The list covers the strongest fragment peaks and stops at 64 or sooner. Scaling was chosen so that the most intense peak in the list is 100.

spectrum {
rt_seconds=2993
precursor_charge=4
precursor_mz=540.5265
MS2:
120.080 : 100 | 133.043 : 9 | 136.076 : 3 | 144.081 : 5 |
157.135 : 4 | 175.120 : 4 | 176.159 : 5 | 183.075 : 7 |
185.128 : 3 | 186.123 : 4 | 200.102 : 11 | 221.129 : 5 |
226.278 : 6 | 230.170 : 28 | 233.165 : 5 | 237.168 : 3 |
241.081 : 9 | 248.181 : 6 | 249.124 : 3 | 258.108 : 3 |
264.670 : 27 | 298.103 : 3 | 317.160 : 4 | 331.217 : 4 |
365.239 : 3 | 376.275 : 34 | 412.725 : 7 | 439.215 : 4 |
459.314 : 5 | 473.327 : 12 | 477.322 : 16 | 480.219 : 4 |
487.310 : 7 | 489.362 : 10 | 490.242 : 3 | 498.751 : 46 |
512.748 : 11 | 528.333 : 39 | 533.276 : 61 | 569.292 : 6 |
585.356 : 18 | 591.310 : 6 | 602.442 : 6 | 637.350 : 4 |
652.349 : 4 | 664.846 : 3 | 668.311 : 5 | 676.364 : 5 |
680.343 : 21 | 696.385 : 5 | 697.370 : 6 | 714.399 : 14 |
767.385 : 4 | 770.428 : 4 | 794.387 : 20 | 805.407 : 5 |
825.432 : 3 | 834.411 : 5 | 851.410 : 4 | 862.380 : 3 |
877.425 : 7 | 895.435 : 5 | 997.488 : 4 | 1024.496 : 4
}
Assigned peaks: 376.275 (y1+ +K[TMT6plex]) | 477.322 (y2+ +T) | 637.350 (y3+ +C[Carbamidomethyl]) | 331.217 (b1+ +[TMT6plex]-T) | 533.276 (b3+ +SD) | 680.343 (b4+ +F) | 794.387 (b5+ +N) | 877.425 (b6+ +T[Dehydrated]) | 1024.496 (b7+ +F) | 459.314 (y2-H2O+) | 676.364 (y4-H2O+) | 805.407 (y5-H2O+) | 652.349 (a4+) | 157.135 (int(LA-CO)) | 185.128 (int(LA)) | 200.102 (int(AQ)) | 258.108 (int(QE)) | 120.080 (imm(F)) | 133.043 (imm(C(cam))) | 230.170 (tag ion)
Candidates:
#1 [TMT6plex]-TSDFNT[Dehydrated]FLAQEGC[Carbamidomethyl]TK[TMT6plex] - likely
Measured neutral mass: 2158.077 Da

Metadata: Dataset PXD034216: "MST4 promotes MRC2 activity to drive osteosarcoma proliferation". The sample analysed here came from Homo sapiens. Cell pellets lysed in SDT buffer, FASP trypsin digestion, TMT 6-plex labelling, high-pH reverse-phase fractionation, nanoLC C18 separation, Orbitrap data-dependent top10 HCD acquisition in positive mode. Recorded for this sample: strain: SaOS-2; material: osteosarcoma cells; tmt mix: MST4 overexpression and empty vector control, three replicates each. The peptides result from digestion with trypsin. MS instrument: Orbitrap Fusion | fragmentation: HCD.